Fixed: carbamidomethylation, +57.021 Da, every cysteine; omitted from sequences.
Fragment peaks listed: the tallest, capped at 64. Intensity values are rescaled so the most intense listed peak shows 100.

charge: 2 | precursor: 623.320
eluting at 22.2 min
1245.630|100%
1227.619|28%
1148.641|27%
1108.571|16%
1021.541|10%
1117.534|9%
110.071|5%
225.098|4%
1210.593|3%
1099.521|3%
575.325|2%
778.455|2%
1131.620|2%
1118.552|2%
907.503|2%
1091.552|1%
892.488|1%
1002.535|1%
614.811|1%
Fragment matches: y(6) 778.455 | y(7) +E 907.503 | y(8) +N 1021.541 | y(9) +S 1108.571 | b(2) +HS 225.098 | b(9) 1099.521 | y(9)-NH3 1091.552 | prec-NH3++ 614.811 | prec 1245.630 | immonium H 110.071
Proposed sequence: HSNEYVVRNK (99%)
Calculated monoisotopic mass: 1244.6262 Da; Intensity explained: 66%; Backbone bonds with an ion: 5 of 9; Protein: E3 ubiquitin-protein ligase TTC3 (TTC3, P53804); Protein positions: 1087-1096; Taxon: Homo sapiens; Order taken from the database: Y5-N9

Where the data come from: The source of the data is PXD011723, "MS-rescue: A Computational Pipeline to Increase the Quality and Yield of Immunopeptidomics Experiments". The biological source of the sample is Homo sapiens. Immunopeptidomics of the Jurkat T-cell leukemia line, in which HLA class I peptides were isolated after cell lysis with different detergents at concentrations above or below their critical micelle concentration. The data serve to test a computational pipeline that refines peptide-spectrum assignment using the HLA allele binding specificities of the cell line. Sample conditions: strain: Jurkat; material: cells; health: T-cell acute lymphoblastic leukemia; treatment: lysis with sodium deoxycholate; dose: 0.25% (w/v); extract: HLA class I immunoprecipitation (W6/32); fraction: pooled even fractions. The peptides went into the measurement without being digested by a protease. Mass spectrometer used: Orbitrap Fusion Lumos.